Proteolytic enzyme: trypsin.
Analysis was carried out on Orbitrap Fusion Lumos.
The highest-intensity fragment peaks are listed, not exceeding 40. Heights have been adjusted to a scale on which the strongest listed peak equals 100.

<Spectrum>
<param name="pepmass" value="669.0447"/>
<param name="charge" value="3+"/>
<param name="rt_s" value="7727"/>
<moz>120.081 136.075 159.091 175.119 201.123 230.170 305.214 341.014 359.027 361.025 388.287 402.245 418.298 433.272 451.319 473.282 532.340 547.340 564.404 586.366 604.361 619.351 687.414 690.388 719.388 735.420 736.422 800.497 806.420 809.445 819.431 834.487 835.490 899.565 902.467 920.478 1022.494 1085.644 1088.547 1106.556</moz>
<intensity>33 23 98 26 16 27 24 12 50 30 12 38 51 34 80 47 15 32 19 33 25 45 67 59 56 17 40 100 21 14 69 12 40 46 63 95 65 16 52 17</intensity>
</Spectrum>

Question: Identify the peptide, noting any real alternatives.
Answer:
1. [+304.2071]-QWAETWVLTLAGVAR: 99%

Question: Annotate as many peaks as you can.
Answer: {"immonium W": 159.091, "y(1)": 175.119, "whole tag": 305.214, "y(4)": 402.245, "b(1)": 433.272, "y(5)": 473.282, "y(6)": 586.366, "b(2)": 619.351, "y(7)": 687.414, "b(3)": 690.388, "y(8)": 800.497, "b(4)": 819.431, "y(9)": 899.565, "b(5)-18": 902.467, "b(5)": 920.478, "y(10)": 1085.644, "b(6)-18": 1088.547, "b(6)": 1106.556}

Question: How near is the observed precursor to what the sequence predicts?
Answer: The error is +0.3 ppm, given a calculated m/z of 669.0445.